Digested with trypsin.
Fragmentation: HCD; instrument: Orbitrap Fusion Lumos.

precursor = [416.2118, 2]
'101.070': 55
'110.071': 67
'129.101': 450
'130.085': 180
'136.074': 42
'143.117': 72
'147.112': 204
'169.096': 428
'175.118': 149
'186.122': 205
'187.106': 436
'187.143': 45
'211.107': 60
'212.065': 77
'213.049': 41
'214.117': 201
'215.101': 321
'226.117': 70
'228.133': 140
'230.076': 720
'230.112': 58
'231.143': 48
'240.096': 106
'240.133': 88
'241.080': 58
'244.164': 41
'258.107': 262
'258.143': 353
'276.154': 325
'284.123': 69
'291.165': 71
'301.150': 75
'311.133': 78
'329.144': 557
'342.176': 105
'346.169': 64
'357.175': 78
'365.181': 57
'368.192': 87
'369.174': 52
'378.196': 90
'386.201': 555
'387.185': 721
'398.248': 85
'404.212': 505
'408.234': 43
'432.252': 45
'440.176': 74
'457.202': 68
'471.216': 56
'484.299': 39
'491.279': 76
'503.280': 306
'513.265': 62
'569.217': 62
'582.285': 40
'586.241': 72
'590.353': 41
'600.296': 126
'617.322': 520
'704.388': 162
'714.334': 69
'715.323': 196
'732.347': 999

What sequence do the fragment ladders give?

The precursor ion (m/z 416.2118, charge 2+) has a neutral mass of 830.409 Da.

Start at 19.018 (water plus a proton) and follow the y series from the C-terminus:
y1 147.112: +128.094 = K
y2 276.154: +129.042 = E
y3 404.212: +128.058 = Q
y4 503.280: +99.068 = V
y5 617.322: +114.042 = N
y6 732.347: +115.025 = D
What remains between the final y ion and the whole peptide (MH+)? 99.07 = V

b ions in order from the N-terminus, measured from a proton (1.007):
b2 215.101: +214.094 = perhaps D + V (order unknown)
b3 329.144: +114.043 = N

The match is VDNVQEK (calculated mass 830.413 Da).

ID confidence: 0.99
Interpreted peaks: 147.112 [y1], 276.154 [y2], 404.212 [y3], 503.280 [y4], 617.322 [y5], 732.347 [y6], 215.101 [b2], 329.144 [b3], 129.101 [y1-H2O], 130.085 [y1-NH3], 258.143 [y2-H2O], 386.201 [y3-H2O], 387.185 [y3-NH3], 600.296 [y5-NH3], 714.334 [y6-H2O], 715.323 [y6-NH3], 311.133 [b3-H2O], 187.106 [a2], 301.150 [a3], 186.122 [int. NV-CO], 214.117 [int. NV], 228.133 [int. VQ], 230.076 [int. DN], 230.112 [int. QE-CO], 240.096 [int. QE-H2O], 258.107 [int. QE], 342.176 [int. NVQ], 357.175 [int. VQE], 457.202 [int. DNVQ], 471.216 [int. NVQE], 101.070 [Q immonium]